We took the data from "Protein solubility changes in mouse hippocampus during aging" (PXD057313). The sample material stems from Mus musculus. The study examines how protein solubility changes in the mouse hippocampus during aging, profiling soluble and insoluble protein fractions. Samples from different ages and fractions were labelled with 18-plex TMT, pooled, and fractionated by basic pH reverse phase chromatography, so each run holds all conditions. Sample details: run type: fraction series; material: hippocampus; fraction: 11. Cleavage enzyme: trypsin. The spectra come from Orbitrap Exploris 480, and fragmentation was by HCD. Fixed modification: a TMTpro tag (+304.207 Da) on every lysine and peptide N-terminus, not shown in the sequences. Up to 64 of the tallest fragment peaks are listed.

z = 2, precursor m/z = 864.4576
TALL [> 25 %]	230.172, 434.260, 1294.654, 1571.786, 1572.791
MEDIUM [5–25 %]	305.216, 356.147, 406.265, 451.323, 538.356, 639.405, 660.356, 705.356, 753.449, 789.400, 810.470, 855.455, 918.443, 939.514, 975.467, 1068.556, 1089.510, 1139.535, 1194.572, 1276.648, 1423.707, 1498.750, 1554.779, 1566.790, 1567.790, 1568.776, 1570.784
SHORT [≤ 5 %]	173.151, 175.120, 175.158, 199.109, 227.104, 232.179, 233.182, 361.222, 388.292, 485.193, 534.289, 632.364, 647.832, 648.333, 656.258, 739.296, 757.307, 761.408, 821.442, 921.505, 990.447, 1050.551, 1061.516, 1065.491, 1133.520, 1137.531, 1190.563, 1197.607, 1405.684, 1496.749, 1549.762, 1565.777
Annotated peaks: 199.11 (internal PE-CO), 227.10 (internal PE), 305.22 (cleaved tag), 356.15 (internal PEE), 406.27 (a1), 434.26 (b1), 451.32 (y1), 485.19 (internal PEEE), 538.36 (y2), 632.36 (a3), 639.41 (y3), 647.83 (y9++), 648.33 (y9++ M+1), 656.26 (internal PEEEGN), 660.36 (b3), 753.45 (y4), 761.41 (a4), 789.40 (b4), 810.47 (y5), 855.46 (parent-H2O++), 918.44 (b5), 921.51 (y6-H2O), 939.51 (y6), 975.47 (b6), 1050.55 (y7-H2O), 1061.52 (a7), 1068.56 (y7), 1089.51 (b7), 1190.56 (b8), 1197.61 (y8), 1276.65 (y9-H2O), 1294.65 (y9)
Assignment: EPEEEGNTSK
Confidence in the match: 99%
Molecular formula: C60[13C]14H120N14[15N]4O28; Monoisotopic mass: 1726.8871 Da; Protein's organism: Mus musculus; Residues the ladder does not order: none